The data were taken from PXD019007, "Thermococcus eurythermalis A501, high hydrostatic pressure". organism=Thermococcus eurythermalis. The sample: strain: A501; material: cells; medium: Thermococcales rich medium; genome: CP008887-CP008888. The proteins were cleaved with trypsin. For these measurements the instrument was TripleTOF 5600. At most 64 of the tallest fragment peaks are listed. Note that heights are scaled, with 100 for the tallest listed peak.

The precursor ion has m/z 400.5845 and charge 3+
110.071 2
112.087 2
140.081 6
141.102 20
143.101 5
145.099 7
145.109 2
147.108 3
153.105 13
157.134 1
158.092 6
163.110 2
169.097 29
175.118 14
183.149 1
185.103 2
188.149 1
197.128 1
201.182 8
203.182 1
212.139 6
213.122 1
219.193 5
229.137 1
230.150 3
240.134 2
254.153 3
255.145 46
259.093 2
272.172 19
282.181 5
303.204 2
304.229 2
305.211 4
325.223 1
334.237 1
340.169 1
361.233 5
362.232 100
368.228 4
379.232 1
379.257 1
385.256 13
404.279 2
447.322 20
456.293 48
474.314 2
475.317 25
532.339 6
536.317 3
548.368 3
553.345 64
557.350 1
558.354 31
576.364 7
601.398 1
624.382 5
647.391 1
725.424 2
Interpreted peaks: 175.118 -> y(1) | 272.172 -> y(2) | 385.256 -> y(3) | 456.293 -> y(4) | 553.345 -> y(5) | 624.382 -> y(6) | 725.424 -> y(7) | 362.232 -> b(1) | 475.317 -> b(2) | 576.364 -> b(3) | 647.391 -> b(4) | 158.092 -> y(1)-NH3 | 255.145 -> y(2)-NH3 | 368.228 -> y(3)-NH3 | 536.317 -> y(5)-NH3 | 558.354 -> b(3)-H2O | 334.237 -> a(1) | 447.322 -> a(2) | 548.368 -> a(3) | 141.102 -> internal AP-CO | 169.097 -> internal AP | 240.134 -> internal APA | 282.181 -> internal PAL | 379.232 -> internal PALP | 112.087 -> immonium R-NH3 | 305.211 -> tag ion
Call: (+304.21)-GLTAPALPR (prob. 0.99)
Mods: an iTRAQ 8-plex tag on the N-terminus
Elemental formula: C47[13C]7H94N15[15N]O14
Calculated monoisotopic mass: 1198.7341 Da
Share of listed intensity explained: 83%
Cleavages seen: 8 of 8
Taxon: Thermococcus eurythermalis
Precursor neutral mass: 1198.732 Da
Stretches of unproven order: none